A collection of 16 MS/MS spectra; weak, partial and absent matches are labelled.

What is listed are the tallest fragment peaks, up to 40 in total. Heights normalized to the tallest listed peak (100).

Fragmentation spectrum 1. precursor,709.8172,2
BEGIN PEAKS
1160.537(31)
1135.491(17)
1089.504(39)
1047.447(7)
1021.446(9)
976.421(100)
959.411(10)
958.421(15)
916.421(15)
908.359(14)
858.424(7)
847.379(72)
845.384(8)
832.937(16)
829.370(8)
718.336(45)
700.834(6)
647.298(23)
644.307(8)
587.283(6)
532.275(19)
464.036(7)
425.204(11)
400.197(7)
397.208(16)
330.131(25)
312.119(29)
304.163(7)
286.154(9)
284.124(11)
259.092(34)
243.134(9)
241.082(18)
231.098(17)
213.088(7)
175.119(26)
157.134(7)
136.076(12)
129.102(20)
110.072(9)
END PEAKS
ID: EEALEEADELDR [firm, 99%]
Mass error: -0.7 ppm | Explained intensity: 67% | Organism: Homo sapiens | Measured neutral mass: 1417.620 Da | Stretches of unproven order: E9-D11
Peak labels: {"y8": 976.42, "y7": 847.38, "y6": 718.34, "y9": 1089.50, "b2": 259.09, "y10": 1160.54, "b3-H2O": 312.12, "y1": 175.12, "b3": 330.13, "y5": 647.30, "y4": 532.28, "b2-H2O": 241.08, "a2": 231.10, "b4-H2O": 425.20, "LE internal": 243.13, "y7-H2O": 829.37}

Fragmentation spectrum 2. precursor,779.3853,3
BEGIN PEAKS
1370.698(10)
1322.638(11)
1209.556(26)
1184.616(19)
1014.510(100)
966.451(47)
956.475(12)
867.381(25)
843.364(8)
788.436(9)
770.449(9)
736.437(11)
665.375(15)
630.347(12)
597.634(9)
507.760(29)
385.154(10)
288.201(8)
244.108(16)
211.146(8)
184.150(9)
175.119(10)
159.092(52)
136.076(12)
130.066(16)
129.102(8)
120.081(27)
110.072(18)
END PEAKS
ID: HGSLVDEEVWGLPEEIEELR [good, 90%]
Mass error: +0.4 ppm | Explained intensity: 70% | Organism: Homo sapiens | Measured neutral mass: 2335.134 Da | Stretches of unproven order: H1-E8, P13-E18
Peak labels: {"y8": 1014.51, "W immonium": 159.09, "b9": 966.45, "y8++": 507.76, "b11": 1209.56, "b8": 867.38, "y10": 1184.62, "H immonium": 110.07, "WG internal": 244.11, "b12": 1322.64, "y11": 1370.70, "y1": 175.12, "y2": 288.20, "LP internal": 211.15}

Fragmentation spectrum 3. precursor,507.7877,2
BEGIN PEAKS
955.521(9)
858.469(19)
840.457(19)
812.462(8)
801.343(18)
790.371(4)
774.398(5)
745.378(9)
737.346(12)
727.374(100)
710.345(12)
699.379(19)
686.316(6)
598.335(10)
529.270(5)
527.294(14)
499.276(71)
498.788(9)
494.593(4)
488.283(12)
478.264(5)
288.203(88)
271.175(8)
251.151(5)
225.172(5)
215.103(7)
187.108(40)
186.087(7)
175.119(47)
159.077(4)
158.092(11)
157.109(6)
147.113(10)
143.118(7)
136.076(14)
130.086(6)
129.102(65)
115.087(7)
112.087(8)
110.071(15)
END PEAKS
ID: RLQEAELR [firm, 99%]
Mass error: -0.9 ppm | Explained intensity: 64% | Organism: Homo sapiens | Measured neutral mass: 1013.561 Da | Stretches of unproven order: Q3-E4
Peak labels: {"b6": 727.37, "y2": 288.20, "precursor-NH3++": 499.28, "y1": 175.12, "b7": 840.46, "a6": 699.38, "y7": 858.47, "b4": 527.29, "y4": 488.28, "b6-NH3": 710.35, "y1-NH3": 158.09, "b5": 598.34, "y6": 745.38, "precursor-H2O++": 498.79, "a7": 812.46, "y2-NH3": 271.18, "R-NH3 immonium": 112.09, "y1-H2O": 157.11}

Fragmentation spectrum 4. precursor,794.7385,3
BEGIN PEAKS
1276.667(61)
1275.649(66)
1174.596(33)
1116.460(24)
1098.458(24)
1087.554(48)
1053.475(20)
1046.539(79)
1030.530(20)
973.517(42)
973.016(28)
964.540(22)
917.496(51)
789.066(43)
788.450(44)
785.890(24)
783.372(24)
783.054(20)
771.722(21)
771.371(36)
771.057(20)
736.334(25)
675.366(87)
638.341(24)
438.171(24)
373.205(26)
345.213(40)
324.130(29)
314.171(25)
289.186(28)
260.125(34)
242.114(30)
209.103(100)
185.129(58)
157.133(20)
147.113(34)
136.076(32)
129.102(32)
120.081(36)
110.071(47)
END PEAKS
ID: AHDNPVC[Carbamidomethyl]TLVSSHNVLFSGSLK [good, 90%]
Mass error: +5.8 ppm | Explained intensity: 42% | Organism: Homo sapiens | Measured neutral mass: 2381.194 Da | Stretches of unproven order: P5-V10, S11-H13, N14-L16, F17-L21
Peak labels: {"b2": 209.10, "y12": 1275.65, "y20++": 1087.55, "H immonium": 110.07, "precursor-NH3+++": 789.07, "y18++ isotope": 973.52, "F immonium": 120.08, "y1": 147.11, "y1-H2O": 129.10, "b3": 324.13, "y18++": 973.02, "b4": 438.17, "y6": 638.34, "y9": 964.54, "b20-NH3++": 1053.48, "y21+++": 771.06}

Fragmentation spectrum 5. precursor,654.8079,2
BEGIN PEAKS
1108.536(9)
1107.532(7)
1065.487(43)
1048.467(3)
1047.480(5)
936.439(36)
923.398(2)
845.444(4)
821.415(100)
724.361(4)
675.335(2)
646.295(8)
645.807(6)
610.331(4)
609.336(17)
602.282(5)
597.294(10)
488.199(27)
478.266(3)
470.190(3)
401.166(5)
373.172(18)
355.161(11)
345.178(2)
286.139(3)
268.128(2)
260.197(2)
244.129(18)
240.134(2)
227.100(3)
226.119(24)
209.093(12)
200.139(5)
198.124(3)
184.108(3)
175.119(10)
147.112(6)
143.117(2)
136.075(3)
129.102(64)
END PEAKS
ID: DKEDPDSFTVR [firm, 99%]
Mass error: +1.4 ppm | Explained intensity: 70% | Organism: Homo sapiens | Measured neutral mass: 1307.601 Da | Stretches of unproven order: S7-V10
Peak labels: {"y7": 821.42, "y9": 1065.49, "y8": 936.44, "b4": 488.20, "b2-H2O": 226.12, "b3": 373.17, "b2": 244.13, "y5": 609.34, "b3-H2O": 355.16, "y10++": 597.29, "y1": 175.12, "precursor-NH3++": 646.30, "precursor-H2O++": 645.81, "y9-H2O": 1047.48, "y6": 724.36, "y9-NH3": 1048.47, "b2-NH3": 227.10, "b4-H2O": 470.19, "a3": 345.18}

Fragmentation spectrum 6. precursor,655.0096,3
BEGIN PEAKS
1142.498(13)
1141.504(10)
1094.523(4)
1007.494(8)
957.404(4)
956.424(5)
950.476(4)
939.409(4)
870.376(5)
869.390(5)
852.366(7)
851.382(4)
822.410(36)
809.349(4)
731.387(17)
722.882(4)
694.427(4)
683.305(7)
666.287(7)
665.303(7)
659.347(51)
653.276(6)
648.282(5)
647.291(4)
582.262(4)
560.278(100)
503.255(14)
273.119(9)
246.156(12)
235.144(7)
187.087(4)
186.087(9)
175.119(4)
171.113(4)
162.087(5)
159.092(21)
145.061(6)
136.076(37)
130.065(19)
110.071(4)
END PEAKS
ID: TPTTTPPETQQSPHLSLK [tentative, 60%]
Measured neutral mass: 1962.007 Da
Peak labels: {"y13++": 731.39, "y6": 694.43, "a2": 171.11, "y13-NH3++": 722.88, "H immonium": 110.07}

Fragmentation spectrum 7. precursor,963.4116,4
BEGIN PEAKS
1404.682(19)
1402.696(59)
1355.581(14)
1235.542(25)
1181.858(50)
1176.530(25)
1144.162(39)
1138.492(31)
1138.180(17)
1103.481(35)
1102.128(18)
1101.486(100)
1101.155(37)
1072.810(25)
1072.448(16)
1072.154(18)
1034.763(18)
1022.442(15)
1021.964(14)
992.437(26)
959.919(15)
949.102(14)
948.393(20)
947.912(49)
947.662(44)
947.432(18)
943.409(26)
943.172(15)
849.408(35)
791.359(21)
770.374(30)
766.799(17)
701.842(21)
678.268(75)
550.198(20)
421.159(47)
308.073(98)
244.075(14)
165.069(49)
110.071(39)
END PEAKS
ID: M[Oxidation]C[Carbamidomethyl]LESLQEHC[Carbamidomethyl]NNLYDDDGTHPSLISNLPNC[Carbamidomethyl]C[Carbamidomethyl]K [good, 90%]
Mass error: +0.3 ppm | Explained intensity: 63% | Organism: Homo sapiens | Measured neutral mass: 3849.617 Da | Stretches of unproven order: M1-C2, L6-N12, G18-T19, P21-I24, S25-N26, P28-K32
Peak labels: {"y28+++ isotope": 1101.49, "b2": 308.07, "y5": 678.27, "y12": 1402.70, "y30+++": 1181.86, "b3": 421.16, "y29+++": 1144.16, "H immonium": 110.07, "y28+++": 1101.16, "y15++": 849.41, "y19++": 1103.48, "y13++": 770.37, "y8": 992.44, "y6": 791.36, "y12++": 701.84, "b4": 550.20, "y27+++": 1072.15, "b12++": 766.80, "b2-CH4SO": 244.08, "y18++": 1021.96}

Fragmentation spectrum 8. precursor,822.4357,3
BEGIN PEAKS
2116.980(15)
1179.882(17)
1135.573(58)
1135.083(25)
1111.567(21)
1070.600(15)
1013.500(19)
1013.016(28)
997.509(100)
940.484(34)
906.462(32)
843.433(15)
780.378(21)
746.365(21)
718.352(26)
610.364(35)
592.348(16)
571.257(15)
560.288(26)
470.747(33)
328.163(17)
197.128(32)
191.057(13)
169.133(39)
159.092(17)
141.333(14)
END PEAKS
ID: QPSLLAPPGPPNWLGPPTQSGTPR [tentative, 60%]
Measured neutral mass: 2464.285 Da
Peak labels: {"y10": 997.51, "b6": 610.36, "y9": 940.48, "y9++": 470.75, "W immonium": 159.09, "b6-H2O": 592.35, "y8": 843.43}

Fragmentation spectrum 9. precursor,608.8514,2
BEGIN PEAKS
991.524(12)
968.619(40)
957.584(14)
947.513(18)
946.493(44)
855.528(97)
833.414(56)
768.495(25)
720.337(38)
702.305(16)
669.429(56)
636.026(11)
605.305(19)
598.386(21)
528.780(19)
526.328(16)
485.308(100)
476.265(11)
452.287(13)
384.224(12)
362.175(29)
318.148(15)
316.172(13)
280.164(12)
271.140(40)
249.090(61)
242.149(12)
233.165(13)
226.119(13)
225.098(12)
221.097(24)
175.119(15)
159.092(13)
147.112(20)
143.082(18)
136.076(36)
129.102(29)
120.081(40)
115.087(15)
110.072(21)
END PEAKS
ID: M[Oxidation]TISVALPQLK [firm, 99%]
Mass error: -1.2 ppm | Explained intensity: 51% | Organism: Homo sapiens | Measured neutral mass: 1215.688 Da | Stretches of unproven order: M1-T2, P8-L10
Peak labels: {"y4": 485.31, "y8": 855.53, "b2": 249.09, "y6": 669.43, "y9": 968.62, "b3": 362.18, "y1-H2O": 129.10, "y7": 768.50, "a2": 221.10, "y5": 598.39, "y1": 147.11, "y10-H2O++": 526.33, "LPQL internal": 452.29, "PQ internal": 226.12, "QL internal": 242.15}

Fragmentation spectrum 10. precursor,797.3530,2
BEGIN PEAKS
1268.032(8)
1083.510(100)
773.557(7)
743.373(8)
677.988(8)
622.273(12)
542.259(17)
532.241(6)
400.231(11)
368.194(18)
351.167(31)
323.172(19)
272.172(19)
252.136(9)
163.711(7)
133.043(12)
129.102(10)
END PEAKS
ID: [Gln->pyro-Glu]-QPAAC[Carbamidomethyl]PGGEEVDGAPR [good, 90%]
Mass error: +1.6 ppm | Explained intensity: 79% | Organism: Homo sapiens | Measured neutral mass: 1592.691 Da | Stretches of unproven order: Q1-A4, P6-E9, E10-D12, G13-A14, P15-R16
Peak labels: {"y11": 1083.51, "b4": 351.17, "y2": 272.17, "a4": 323.17, "y11++": 542.26, "C(cam) immonium": 133.04, "y12++": 622.27, "y4": 400.23, "a3": 252.14, "y7": 743.37}

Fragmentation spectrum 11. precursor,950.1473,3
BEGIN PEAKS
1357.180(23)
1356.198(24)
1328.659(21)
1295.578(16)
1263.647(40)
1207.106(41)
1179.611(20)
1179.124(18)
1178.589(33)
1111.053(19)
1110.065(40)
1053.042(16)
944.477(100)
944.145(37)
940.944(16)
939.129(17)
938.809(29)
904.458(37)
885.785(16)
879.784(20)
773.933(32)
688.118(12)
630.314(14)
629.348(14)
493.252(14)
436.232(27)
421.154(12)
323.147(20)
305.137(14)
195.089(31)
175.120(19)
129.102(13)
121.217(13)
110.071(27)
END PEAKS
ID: HGQLGHNSTQNELRPC[Carbamidomethyl]LVAELVGYR [good, 90%]
Mass error: +0.1 ppm | Explained intensity: 68% | Organism: Homo sapiens | Measured neutral mass: 2847.420 Da | Stretches of unproven order: S8-P15, C16-Y24
Peak labels: {"precursor-NH3+++": 944.48, "y21++": 1207.11, "y22++": 1263.65, "y19++": 1110.07, "precursor-H2O+++": 944.15, "y24+++": 904.46, "y20++": 1178.59, "b2": 195.09, "b4": 436.23, "H immonium": 110.07, "y24++": 1356.20, "b24-H2O++": 1328.66, "b3": 323.15, "y10": 1179.61, "y1": 175.12, "y18++": 1053.04, "b6": 630.31, "b3-H2O": 305.14, "b5": 493.25}

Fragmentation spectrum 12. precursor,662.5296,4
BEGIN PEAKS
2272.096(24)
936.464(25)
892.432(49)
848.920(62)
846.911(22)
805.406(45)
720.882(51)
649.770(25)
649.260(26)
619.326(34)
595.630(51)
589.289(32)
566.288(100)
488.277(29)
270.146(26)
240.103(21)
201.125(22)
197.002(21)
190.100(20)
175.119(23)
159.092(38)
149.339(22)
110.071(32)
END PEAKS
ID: KYHFEC[Carbamidomethyl]SSEEQC[Carbamidomethyl]QEWMEALR [good, 90%]
Mass error: -1.7 ppm | Explained intensity: 28% | Organism: Homo sapiens | Measured neutral mass: 2646.089 Da | Stretches of unproven order: K1-E10, Q11-E14, E17-L19
Peak labels: {"y6": 805.41, "W immonium": 159.09, "y5": 619.33, "H immonium": 110.07, "y4": 488.28, "b10++": 649.26, "y1": 175.12}

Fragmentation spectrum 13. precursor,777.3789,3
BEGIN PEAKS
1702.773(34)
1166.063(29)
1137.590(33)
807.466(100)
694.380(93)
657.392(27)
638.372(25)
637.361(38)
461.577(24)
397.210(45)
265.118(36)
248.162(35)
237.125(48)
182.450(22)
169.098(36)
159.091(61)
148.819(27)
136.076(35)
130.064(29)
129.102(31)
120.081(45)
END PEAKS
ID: YTPAIDVWSC[Carbamidomethyl]GC[Carbamidomethyl]ILGELFTK [good, 90%]
Mass error: +1.1 ppm | Explained intensity: 75% | Measured neutral mass: 2329.115 Da | Stretches of unproven order: Y1-T2, P3-C10, G11-I13, E16-F18, T19-K20
Peak labels: {"y7": 807.47, "y6": 694.38, "W immonium": 159.09, "a2": 237.13, "PAID internal": 397.21, "F immonium": 120.08, "y5": 637.36, "b2": 265.12, "PA internal": 169.10, "Y immonium": 136.08, "y2": 248.16, "y10": 1137.59, "y1-H2O": 129.10}

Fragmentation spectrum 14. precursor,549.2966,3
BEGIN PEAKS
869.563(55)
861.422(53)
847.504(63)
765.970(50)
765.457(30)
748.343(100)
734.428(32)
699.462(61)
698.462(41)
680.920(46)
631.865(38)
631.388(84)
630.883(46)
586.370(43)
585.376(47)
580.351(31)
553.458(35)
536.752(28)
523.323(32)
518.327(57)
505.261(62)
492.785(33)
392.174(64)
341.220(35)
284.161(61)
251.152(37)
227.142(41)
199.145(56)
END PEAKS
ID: NLLVTMLIDQLC[Carbamidomethyl]GR [good, 90%]
Mass error: -0.7 ppm | Explained intensity: 25% | Organism: Homo sapiens | Measured neutral mass: 1644.868 Da | Stretches of unproven order: N1-L3, V4-L7, D9-Q10, C12-R14
Peak labels: {"y6": 748.34, "y3": 392.17, "y4": 505.26, "y7": 861.42, "b3": 341.22, "b5-H2O": 523.32}

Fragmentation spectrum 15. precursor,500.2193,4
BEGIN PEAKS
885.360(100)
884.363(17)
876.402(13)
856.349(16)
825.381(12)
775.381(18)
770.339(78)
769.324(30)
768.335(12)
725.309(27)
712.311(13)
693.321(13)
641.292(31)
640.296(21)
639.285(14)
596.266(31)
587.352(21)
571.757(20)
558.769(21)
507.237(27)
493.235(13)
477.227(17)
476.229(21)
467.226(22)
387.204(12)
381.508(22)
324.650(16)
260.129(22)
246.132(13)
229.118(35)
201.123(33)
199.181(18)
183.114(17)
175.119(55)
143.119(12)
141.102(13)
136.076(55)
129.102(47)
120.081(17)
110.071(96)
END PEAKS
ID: HMIHEVEHEMEEYER [firm, 99%]
Mass error: +3.7 ppm | Explained intensity: 39% | Organism: Homo sapiens | Measured neutral mass: 1996.848 Da | Stretches of unproven order: H1-H4, V6-E7, Y13-E14
Peak labels: {"H immonium": 110.07, "y1": 175.12, "Y immonium": 136.08, "y4": 596.27, "y5": 725.31, "b8++": 507.24, "b4++": 260.13, "y3": 467.23, "b9+++": 381.51, "b9++": 571.76, "b5++": 324.65, "y6": 856.35, "b7": 876.40}

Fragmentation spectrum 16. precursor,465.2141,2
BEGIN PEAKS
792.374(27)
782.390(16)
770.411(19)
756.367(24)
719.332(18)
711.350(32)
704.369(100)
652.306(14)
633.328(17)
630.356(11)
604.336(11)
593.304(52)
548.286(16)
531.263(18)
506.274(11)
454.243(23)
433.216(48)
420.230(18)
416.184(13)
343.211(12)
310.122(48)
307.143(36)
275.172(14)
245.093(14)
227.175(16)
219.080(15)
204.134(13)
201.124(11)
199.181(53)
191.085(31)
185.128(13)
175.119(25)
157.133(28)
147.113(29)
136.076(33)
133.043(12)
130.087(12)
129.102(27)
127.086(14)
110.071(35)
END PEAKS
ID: M[Oxidation]AYQIC[Carbamidomethyl]K [firm, 99%]
Mass error: -1.1 ppm | Explained intensity: 35% | Organism: Homo sapiens | Measured neutral mass: 928.414 Da | Stretches of unproven order: none
Peak labels: {"precursor-CH4SO++": 433.22, "y2": 307.14, "Y immonium": 136.08, "y5": 711.35, "a2": 191.09, "y1": 147.11, "y1-H2O": 129.10, "y3": 420.23, "y4-NH3": 531.26, "y6": 782.39, "y4": 548.29, "b2": 219.08, "y1-NH3": 130.09, "C(cam) immonium": 133.04}

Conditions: Organism(s): Homo sapiens. The study asks how the deubiquitinase JOSD2 promotes non-small cell lung cancer growth, and it identifies LKB1 as a substrate whose kinase activity JOSD2 suppresses. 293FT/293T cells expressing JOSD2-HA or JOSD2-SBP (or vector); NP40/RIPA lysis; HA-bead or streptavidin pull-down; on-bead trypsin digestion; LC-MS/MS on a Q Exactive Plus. The sample: material: cell lysate affinity pull-down. Proteolysis: trypsin. Setup: Q Exactive Plus, HCD.